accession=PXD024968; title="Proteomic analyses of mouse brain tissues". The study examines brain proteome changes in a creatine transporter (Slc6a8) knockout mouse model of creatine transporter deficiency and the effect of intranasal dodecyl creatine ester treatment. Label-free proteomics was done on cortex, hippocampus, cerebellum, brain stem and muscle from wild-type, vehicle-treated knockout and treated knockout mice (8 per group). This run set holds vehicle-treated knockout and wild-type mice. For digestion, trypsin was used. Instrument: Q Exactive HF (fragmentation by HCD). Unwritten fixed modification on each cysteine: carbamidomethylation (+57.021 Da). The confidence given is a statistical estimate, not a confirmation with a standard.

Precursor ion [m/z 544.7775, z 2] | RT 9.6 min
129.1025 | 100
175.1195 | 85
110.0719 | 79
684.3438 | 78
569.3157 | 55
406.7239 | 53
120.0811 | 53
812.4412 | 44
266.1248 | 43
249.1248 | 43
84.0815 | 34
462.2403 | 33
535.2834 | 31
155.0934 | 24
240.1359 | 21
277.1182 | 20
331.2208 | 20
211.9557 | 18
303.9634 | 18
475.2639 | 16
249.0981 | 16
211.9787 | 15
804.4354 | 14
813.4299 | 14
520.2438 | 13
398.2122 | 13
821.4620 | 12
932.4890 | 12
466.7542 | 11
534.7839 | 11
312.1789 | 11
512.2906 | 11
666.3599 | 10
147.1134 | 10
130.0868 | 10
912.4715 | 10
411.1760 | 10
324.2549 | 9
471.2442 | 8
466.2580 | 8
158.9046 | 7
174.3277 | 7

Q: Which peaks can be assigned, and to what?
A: K-NH3 immonium 84.0815, H immonium 110.0719, F immonium 120.0811, y1 175.1195, a2 249.1248, b2 277.1182, y2 312.1789, y7-NH3^2 398.2122, y7^2 406.7239, y8-H2O^2 462.2403, y8^2 471.2442, y4 512.2906, b4 520.2438, y5 569.3157, y6 684.3438, y7 812.4412

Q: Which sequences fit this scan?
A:
  FEKDGSIHR [0.99]